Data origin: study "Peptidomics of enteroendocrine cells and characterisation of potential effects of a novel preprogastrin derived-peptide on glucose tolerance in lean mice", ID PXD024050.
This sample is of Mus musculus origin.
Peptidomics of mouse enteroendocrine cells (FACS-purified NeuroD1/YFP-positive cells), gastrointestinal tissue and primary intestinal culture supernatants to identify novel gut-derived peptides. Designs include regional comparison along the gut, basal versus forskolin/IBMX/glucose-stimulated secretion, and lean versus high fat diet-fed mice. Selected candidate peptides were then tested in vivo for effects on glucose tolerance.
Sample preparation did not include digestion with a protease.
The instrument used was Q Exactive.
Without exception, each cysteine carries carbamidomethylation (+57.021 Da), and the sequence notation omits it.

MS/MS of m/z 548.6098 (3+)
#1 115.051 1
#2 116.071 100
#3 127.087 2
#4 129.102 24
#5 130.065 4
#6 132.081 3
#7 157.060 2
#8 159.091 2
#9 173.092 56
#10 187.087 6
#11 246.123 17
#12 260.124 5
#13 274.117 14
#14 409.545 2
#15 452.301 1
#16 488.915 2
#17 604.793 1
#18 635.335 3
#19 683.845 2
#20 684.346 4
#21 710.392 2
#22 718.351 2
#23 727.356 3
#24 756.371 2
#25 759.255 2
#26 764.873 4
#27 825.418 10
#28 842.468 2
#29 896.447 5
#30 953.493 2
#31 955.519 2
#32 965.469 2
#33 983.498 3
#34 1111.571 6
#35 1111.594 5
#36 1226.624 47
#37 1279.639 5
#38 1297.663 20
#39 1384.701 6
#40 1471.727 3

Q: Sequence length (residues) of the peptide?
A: Peptide length = 15 residues.

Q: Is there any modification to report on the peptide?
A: No, none.

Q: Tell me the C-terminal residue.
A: P, that is, proline.

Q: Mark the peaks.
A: 116.071 y1 +P; 173.092 y2 +G; 260.124 y3 +S; 274.117 b2 +SW; 1111.594 b9; 1226.624 b10 +D; 1297.663 b11 +A; 1384.701 b12 +S; 1471.727 b13 +S; 764.873 b14++ +G; 683.845 b12-H2O++; 727.356 b13-H2O++; 756.371 b14-NH3++; 246.123 a2; 710.392 int PRSQLQ; 159.091 immonium W

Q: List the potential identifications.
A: SWKPRSQLQDASSGP
Confidence: secure, 99%
Alternatives: none in contention

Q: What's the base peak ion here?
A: The annotation at m/z 116.071 is y1, which stands for the last residue (P), charge 1+.

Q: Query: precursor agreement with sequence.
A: Theoretical m/z = 548.6094, thus error = +0.8 ppm.